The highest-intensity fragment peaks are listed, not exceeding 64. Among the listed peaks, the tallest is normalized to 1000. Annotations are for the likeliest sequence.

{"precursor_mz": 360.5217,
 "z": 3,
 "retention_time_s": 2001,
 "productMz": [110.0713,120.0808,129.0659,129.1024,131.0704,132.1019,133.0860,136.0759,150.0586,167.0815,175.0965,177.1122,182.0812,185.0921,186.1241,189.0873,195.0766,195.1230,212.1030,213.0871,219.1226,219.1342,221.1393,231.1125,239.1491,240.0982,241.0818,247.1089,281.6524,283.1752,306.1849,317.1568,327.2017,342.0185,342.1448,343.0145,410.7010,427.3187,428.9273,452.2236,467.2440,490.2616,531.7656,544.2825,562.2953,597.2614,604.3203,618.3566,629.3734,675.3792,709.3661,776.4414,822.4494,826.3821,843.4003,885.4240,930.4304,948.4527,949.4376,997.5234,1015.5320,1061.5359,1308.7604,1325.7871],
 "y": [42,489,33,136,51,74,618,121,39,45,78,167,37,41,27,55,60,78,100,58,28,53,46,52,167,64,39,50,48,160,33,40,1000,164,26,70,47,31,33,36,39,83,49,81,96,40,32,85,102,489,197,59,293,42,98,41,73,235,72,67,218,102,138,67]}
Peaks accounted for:
132.1019	y1
219.1342	y2
490.2616	y4
618.3566	y5
675.3792	y6
822.4494	y7
948.4527	b8
467.2440	y8-H2O 2+
240.0982	b2-H2O
241.0818	b2-NH3
120.0808	immonium F
Peptide: QEFGKRDSL, probability 99%
Molecular formula: C46H74N14O16
Theoretical neutral mass: 1078.5407 Da
Mass error: +2.4 ppm
Explained intensity: 26%
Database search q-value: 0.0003
From protein: 182 kDa tankyrase-1-binding protein (TNKS1BP1, Q9C0C2)
Position in protein: 865-873
Organism: Homo sapiens
Precursor neutral mass: 1078.543 Da

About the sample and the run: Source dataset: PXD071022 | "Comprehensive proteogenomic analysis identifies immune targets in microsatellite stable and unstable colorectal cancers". In terms of species, the sample is from Homo sapiens. The sample: material: primary tumor tissue (large intestine); clinical group: colorectal adenocarcinoma; extract: HLA class I peptides (W6/32 immunoprecipitation). Peptides analyzed as is, no protease digest. Instrument | Orbitrap Ascend.